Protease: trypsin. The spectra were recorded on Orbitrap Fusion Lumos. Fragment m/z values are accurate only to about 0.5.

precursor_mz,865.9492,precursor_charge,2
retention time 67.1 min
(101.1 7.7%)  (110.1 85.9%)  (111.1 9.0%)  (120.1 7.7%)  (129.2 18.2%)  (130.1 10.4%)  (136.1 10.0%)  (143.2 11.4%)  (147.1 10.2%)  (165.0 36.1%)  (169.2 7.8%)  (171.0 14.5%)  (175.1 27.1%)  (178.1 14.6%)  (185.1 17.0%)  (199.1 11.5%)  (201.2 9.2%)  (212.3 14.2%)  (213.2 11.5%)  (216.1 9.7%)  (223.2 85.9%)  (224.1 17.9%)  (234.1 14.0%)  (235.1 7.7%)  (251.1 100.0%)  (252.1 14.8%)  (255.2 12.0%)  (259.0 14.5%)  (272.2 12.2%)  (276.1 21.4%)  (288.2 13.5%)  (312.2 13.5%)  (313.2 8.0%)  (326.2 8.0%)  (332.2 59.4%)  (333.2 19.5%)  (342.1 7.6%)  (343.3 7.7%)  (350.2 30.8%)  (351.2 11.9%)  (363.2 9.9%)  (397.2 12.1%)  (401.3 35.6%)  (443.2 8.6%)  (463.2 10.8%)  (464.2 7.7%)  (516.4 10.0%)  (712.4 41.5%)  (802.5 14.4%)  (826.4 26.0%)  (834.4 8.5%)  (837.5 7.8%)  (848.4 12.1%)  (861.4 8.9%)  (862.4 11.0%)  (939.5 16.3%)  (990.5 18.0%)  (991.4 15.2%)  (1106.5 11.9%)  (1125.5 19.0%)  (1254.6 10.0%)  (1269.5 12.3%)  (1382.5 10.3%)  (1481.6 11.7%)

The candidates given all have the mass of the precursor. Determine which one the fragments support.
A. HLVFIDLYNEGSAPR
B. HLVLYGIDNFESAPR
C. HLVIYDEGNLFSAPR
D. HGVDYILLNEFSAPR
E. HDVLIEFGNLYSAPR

Final answer: C, HLVIYDEGNLFSAPR.

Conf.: almost certain, 99%
Ion assignments: 251.1: b2; 223.2: a2; 332.2: b3-18; 350.2: b3; 175.1: y1; 990.5: y9; 272.2: y2; 255.2: y2-17; 463.2: b4; 136.1: Imm-Y; 861.4: y8; 326.2: y3-17; 120.1: Imm-F; 343.3: y3